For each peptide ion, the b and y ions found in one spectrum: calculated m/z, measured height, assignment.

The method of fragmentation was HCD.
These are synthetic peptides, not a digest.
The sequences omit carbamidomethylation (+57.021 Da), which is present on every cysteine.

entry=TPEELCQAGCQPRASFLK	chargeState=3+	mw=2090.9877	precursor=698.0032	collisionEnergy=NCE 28
#,mass/charge,norm. int.,label
1,147.1128,29,y1
2,199.1077,33,b2
3,260.1969,9,y2
4,328.1503,17,b3
5,407.2653,1,y3
6,409.7478,3,y7²⁺
7,457.1929,27,b4
8,473.7771,1,y8²⁺
9,494.2973,2,y4
10,553.7924,3,y9²⁺
11,570.2770,11,b5
12,582.3032,31,y10²⁺
13,617.8217,34,y11²⁺
14,681.8510,32,y12²⁺
15,730.3076,4,b6
16,761.8663,100,y13²⁺
17,799.8561,1,b14²⁺
18,818.4083,62,y14²⁺
19,843.3721,8,b15²⁺
20,858.3662,4,b7
21,882.9296,53,y15²⁺
22,916.9064,7,b16²⁺
23,946.5469,4,y8
24,947.4509,59,y16²⁺
25,973.4484,6,b17²⁺
26,986.4247,1,b9
27,995.9773,11,y17²⁺
28,1163.5990,13,y10
29,1234.6361,10,y11
30,1362.6947,4,y12
END

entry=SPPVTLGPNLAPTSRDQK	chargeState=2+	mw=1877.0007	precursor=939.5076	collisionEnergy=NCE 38
#,mass/charge,norm. int.,label
1,185.0921,48,b2
2,275.1714,3,y2
3,282.1448,42,b3
4,381.2133,20,b4
5,482.2609,11,b5
6,595.3450,8,b6
7,633.3315,7,y5
8,734.3792,3,y6
9,831.4319,51,y7
10,895.9916,13,y17²⁺
11,902.4690,35,y8
12,1015.5531,10,y9
13,1129.5961,7,y10
14,1226.6488,51,y11
15,1283.6703,100,y12
16,1396.7543,23,y13
17,1497.8020,19,y14
18,1693.9232,14,y16
END

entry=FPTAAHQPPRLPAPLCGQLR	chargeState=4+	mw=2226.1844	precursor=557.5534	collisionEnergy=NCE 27
#,mass/charge,norm. int.,label
1,175.1190,2,y1
2,245.1284,6,b2
3,288.2030,1,y2
4,313.1583,2,b6²⁺
5,317.1605,10,y5²⁺
6,377.1876,10,b7²⁺
7,416.2616,2,y3
8,422.2289,25,y7²⁺
9,462.2543,12,b13³⁺
10,473.2831,27,y4
11,488.2504,2,b5
12,492.2819,7,y13³⁺
13,494.6053,5,b14³⁺
14,532.2999,3,b15³⁺
15,552.2909,2,b10²⁺
16,580.6544,3,y15³⁺
17,604.3334,2,y16³⁺
18,608.8329,3,b11²⁺
19,625.3093,7,b6
20,628.0125,6,y17³⁺
21,633.3137,60,y5
22,647.3369,1,b18³⁺
23,657.3593,3,b12²⁺
24,661.6950,43,y18³⁺
25,689.3928,5,y12²⁺
26,692.8779,100,b13²⁺
27,694.0460,47,y19³⁺
28,737.9192,47,y13²⁺
29,741.4042,2,b14²⁺
30,746.3978,11,y6
31,753.3679,5,b7
32,797.9463,18,b15²⁺
33,801.9485,5,y14²⁺
34,843.4506,5,y7
35,870.4780,1,y15²⁺
36,905.9965,1,y16²⁺
37,906.4724,2,b17²⁺
END

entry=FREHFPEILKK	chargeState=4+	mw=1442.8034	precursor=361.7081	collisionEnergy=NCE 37
#,mass/charge,norm. int.,label
1,147.1128,45,y1
2,194.6496,2,y3²⁺
3,275.2078,30,y2
4,285.6428,20,b4²⁺
5,304.1768,15,b2
6,359.1770,22,b5²⁺
7,364.2393,4,y6²⁺
8,388.2918,13,y3
9,407.7034,9,b6²⁺
10,433.2194,15,b3
11,472.2247,4,b7²⁺
12,501.3759,6,y4
13,570.2783,100,b4
14,630.4185,6,y5
15,717.3467,43,b5
16,727.4713,2,y6
17,943.4421,4,b7
END

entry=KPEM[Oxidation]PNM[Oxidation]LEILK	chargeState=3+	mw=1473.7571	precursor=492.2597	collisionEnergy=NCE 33
#,mass/charge,norm. int.,label
1,147.1128,100,y1
2,226.1550,43,b2
3,251.6201,5,b4²⁺
4,260.1969,76,y2
5,308.2074,3,y5²⁺
6,355.1976,34,b3
7,357.1680,30,b6²⁺
8,373.2809,51,y3
9,381.7251,4,y6²⁺
10,430.6857,43,b7²⁺
11,438.7466,1,y7²⁺
12,487.2730,26,y8²⁺
13,502.2330,83,b4
14,502.3235,87,y4
15,551.7490,4,b9²⁺
16,560.7906,2,y9²⁺
17,599.2858,3,b5
18,608.2910,1,b10²⁺
19,615.4076,73,y5
20,664.8331,1,b11²⁺
21,673.8384,10,y11²⁺
22,713.3287,36,b6
23,762.4430,33,y6
24,860.3641,9,b7
25,876.4859,7,y7
26,973.5387,6,y8
27,1102.4907,5,b9
28,1215.5748,1,b10
END

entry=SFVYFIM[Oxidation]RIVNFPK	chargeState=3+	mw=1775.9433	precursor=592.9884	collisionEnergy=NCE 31
#,mass/charge,norm. int.,label
1,147.1128,22,y1
2,235.1077,59,b2
3,244.1656,31,y2
4,334.1761,14,b3
5,391.2340,13,y3
6,505.2769,14,y4
7,567.3286,20,y9²⁺
8,640.8629,23,y10²⁺
9,722.3945,85,y11²⁺
10,771.9287,100,y12²⁺
11,1173.6125,9,b9
END

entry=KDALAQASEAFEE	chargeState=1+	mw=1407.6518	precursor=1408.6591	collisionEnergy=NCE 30
#,mass/charge,norm. int.,label
1,244.1292,20,b2
2,315.1663,29,b3
3,424.1714,6,y3
4,428.2504,29,b4
5,499.2875,50,b5
6,627.3461,76,b6
7,698.3832,100,b7
8,785.4152,45,b8
9,910.3788,14,y8
10,914.4578,86,b9
11,981.4160,8,y9
12,985.4949,98,b10
13,1132.5634,67,b11
14,1261.6060,52,b12
END

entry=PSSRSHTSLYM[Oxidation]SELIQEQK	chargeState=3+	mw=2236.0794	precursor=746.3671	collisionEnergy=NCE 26
#,mass/charge,norm. int.,label
1,147.1128,41,y1
2,275.1714,31,y2
3,377.1855,16,b7²⁺
4,404.2140,28,y3
5,420.7016,62,b8²⁺
6,477.2436,80,b9²⁺
7,532.2725,39,y4
8,558.7753,86,b10²⁺
9,632.2930,61,b11²⁺
10,645.3566,41,y5
11,652.3162,12,b6
12,675.8090,16,b12²⁺
13,758.4407,43,y6
14,796.8723,59,b14²⁺
15,853.4143,53,b15²⁺
16,887.4833,38,y7
17,917.4436,34,b16²⁺
18,953.4799,54,b9
19,974.5153,100,y8
20,981.9649,15,b17²⁺
21,1027.0046,17,y17²⁺
22,1045.9943,12,b18²⁺
23,1116.5432,29,b10
24,1121.5507,46,y9
25,1284.6140,30,y10
END

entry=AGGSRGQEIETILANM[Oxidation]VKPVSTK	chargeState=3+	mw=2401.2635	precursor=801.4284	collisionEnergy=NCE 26
#,mass/charge,norm. int.,label
1,147.1128,45,y1
2,335.1925,30,y3
3,493.2385,23,b10²⁺
4,510.2813,37,y9²⁺
5,531.3137,100,y5
6,543.7623,58,b11²⁺
7,545.7999,36,y10²⁺
8,600.3044,52,b12²⁺
9,602.3419,35,y11²⁺
10,656.8464,41,b13²⁺
11,659.4086,34,y6
12,709.4078,17,y13²⁺
13,758.4771,32,y7
14,822.9041,69,b16²⁺
15,856.4272,24,b9
16,872.4384,22,b17²⁺
17,905.5125,24,y8
18,985.4697,52,b10
19,1019.5554,62,y9
20,1034.5464,51,b20²⁺
21,1078.0624,26,b21²⁺
22,1086.5175,43,b11
23,1090.5925,80,y10
24,1128.5863,27,b22²⁺
25,1199.6014,52,b12
26,1203.6765,51,y11
27,1312.6855,31,b13
28,1383.7227,22,b14
END

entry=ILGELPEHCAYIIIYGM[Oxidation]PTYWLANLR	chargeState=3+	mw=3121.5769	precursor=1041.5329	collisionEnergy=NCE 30
#,mass/charge,norm. int.,label
1,175.1190,9,y1
2,227.1754,19,b2
3,402.2459,7,y3
4,413.2395,18,b4
5,473.2831,19,y4
6,567.3087,10,y9²⁺
7,586.3671,24,y5
8,642.3081,39,b11²⁺
9,698.8501,25,b12²⁺
10,755.3922,6,b13²⁺
11,772.4464,31,y6
12,889.4778,6,b8
13,935.5098,9,y7
14,1037.5452,9,y17²⁺
15,1120.5455,8,b10
16,1133.6102,100,y9
17,1283.6089,32,b11
18,1337.6671,10,y11
19,1396.6930,25,b12
20,1500.7303,7,y12
21,1509.7770,16,b13
END